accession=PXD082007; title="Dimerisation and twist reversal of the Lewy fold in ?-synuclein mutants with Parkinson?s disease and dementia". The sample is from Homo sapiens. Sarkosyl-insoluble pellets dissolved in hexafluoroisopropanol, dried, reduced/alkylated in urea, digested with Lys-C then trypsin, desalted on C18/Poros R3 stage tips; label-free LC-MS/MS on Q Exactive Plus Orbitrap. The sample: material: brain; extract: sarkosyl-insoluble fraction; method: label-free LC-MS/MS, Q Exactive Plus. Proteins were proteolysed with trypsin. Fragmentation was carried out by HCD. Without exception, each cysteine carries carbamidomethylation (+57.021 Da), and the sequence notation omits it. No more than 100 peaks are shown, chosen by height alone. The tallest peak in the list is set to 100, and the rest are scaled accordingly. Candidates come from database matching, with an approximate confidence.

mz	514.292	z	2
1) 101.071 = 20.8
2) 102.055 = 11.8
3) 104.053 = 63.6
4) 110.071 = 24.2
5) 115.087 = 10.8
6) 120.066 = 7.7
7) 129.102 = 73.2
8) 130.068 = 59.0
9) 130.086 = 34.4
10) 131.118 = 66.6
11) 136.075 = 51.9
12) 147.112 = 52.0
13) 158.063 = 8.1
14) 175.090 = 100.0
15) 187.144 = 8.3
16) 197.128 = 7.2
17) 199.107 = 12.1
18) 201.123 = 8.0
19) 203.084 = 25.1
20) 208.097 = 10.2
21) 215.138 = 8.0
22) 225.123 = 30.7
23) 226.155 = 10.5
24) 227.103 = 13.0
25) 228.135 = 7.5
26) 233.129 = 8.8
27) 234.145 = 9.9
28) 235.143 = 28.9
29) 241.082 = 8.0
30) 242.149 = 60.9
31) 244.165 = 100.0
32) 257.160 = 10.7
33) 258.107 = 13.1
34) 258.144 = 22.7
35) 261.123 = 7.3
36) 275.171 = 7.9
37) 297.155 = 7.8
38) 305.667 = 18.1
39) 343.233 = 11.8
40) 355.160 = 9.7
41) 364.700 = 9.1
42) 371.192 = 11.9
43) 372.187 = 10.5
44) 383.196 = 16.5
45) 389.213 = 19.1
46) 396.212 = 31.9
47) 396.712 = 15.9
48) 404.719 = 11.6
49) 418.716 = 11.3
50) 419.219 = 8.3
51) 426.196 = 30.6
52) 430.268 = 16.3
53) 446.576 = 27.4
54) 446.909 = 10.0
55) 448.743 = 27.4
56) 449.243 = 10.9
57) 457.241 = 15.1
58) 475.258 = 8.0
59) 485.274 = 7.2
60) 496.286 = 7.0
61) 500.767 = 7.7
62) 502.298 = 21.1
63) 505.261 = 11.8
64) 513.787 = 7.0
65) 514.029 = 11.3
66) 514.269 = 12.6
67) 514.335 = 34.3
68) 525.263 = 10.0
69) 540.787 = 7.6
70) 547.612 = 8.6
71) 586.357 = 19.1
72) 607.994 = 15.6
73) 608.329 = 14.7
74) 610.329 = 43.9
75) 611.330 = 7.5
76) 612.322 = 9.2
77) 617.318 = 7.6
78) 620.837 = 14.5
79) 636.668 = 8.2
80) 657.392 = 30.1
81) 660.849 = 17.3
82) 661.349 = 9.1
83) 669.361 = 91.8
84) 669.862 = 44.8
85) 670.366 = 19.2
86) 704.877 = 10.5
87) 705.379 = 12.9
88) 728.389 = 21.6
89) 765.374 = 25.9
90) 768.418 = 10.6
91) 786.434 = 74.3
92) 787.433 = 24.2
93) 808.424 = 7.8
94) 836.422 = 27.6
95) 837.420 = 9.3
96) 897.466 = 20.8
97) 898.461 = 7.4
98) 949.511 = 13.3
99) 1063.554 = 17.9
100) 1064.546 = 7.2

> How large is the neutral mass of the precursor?
Multiplying (m/z − 1.00728) by 2 gives a neutral mass of 1026.569 Da.

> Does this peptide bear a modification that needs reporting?
None to report.

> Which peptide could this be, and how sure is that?
LQEAGVSVPK
Posterior probability: 0.99

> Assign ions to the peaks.
147.11 = y1, 244.17 = y2, 343.23 = y3, 430.27 = y4, 586.36 = y6, 657.39 = y7, 786.43 = y8, 242.15 = b2, 371.19 = b3, 129.10 = y1-H2O, 130.09 = y1-NH3, 226.16 = y2-H2O, 768.42 = y8-H2O, 897.47 = y9-NH3, 448.74 = y9-H2O 2+, 225.12 = b2-NH3, 228.14 = int AGV, 258.11 = int EAG, 101.07 = imm(Q), 102.06 = imm(E), 449.24 = y9-H2O 2+ isotope, 787.43 = y8 isotope

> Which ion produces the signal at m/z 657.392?
Identity of m/z 657.392: y7 - the last 7 residues (AGVSVPK), charge 1+.

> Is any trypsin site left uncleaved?
The peptide contains none.

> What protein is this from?
Succinate--CoA ligase [ADP-forming] subunit beta, mitochondrial (SUCLA2, Q9P2R7), residues 64 to 73.

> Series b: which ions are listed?
b2 and b3.